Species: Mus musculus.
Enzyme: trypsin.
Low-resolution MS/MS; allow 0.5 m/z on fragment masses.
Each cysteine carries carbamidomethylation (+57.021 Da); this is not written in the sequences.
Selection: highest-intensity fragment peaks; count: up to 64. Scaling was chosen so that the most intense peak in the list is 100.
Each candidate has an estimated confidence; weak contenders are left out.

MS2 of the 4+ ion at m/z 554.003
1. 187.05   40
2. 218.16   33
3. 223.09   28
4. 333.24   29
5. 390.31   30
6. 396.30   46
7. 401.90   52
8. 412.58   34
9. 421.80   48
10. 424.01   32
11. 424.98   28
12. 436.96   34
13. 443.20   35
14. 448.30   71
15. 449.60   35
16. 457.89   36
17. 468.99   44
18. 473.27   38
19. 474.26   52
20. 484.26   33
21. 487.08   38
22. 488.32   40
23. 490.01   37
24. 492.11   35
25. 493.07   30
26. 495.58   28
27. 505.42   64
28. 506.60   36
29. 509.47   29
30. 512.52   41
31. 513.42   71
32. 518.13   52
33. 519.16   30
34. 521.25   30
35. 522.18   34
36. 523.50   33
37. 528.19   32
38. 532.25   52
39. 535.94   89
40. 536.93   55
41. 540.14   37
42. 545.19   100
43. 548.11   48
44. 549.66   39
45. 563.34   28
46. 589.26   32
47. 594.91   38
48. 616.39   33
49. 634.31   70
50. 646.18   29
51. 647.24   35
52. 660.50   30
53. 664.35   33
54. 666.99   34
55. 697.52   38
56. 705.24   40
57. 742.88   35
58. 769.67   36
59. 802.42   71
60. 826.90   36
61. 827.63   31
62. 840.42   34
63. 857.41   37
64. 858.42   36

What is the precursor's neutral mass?
The expression (m/z − 1.00728) × 4 evaluates to 2211.983 Da.

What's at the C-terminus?
Arginine [R].

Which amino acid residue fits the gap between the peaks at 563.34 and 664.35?
The two peaks differ by 101.01; this matches threonine (T), residue mass 101.05.

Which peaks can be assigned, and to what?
{"y(4)": 448.30, "y(5) +D": 563.34, "y(6) +T": 664.35, "y(12)²⁺": 697.52, "y(14)²⁺ +GS": 769.67, "y(15)²⁺ +D": 826.90, "b(10)²⁺": 518.13, "y(6)-H2O": 646.18, "b(10)-H2O²⁺": 509.47, "parent-H2O⁴⁺": 549.66}

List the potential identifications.
#1 QSDTEDGSSKRETQTDSVSR (confidence 99%)

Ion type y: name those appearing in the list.
y4, y5, y6, y12, y14 and y15.

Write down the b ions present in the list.
b10.

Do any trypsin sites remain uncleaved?
Uncut after K10 and R11; total 2.